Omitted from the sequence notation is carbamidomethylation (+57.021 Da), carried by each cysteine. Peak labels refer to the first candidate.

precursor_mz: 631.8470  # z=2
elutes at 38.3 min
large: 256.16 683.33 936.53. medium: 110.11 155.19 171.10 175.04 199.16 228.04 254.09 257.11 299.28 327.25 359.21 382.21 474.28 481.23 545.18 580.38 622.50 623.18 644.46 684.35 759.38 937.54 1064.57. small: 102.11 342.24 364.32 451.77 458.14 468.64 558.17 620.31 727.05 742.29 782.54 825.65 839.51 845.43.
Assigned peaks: y1 at 175.04; y4 at 458.14; y7 at 683.33; y7^2 at 342.24; y8 at 782.54; y9 at 839.51; y10 at 936.53; y10^2 at 468.64; y12 at 1064.57; b2 at 199.16; b3 at 256.16; b4 at 327.25; b6 at 481.23; b7 at 580.38; a2 at 171.10; a3 at 228.04; a4 at 299.28; prec-H2O^2 at 623.18; y7 iso1 at 684.35; y10 iso1 at 937.54
Assignment: VVGAPGVPGAPGER
Match confidence: confident
Error: +1.2 ppm
Matched intensity: 70%
Bonds covered: 8 of 13
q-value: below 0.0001
Measured neutral mass: 1261.679 Da
Order not shown by the fragments: P8-A10, P11-E13

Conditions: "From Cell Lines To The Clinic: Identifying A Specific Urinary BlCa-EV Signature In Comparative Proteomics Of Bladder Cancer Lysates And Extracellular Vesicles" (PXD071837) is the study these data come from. Source species: Homo sapiens. Digestion was done with trypsin. The instrument was Orbitrap Eclipse, and the fragmentation method was HCD. Fragments were measured at unit resolution, so match them within 0.5 m/z.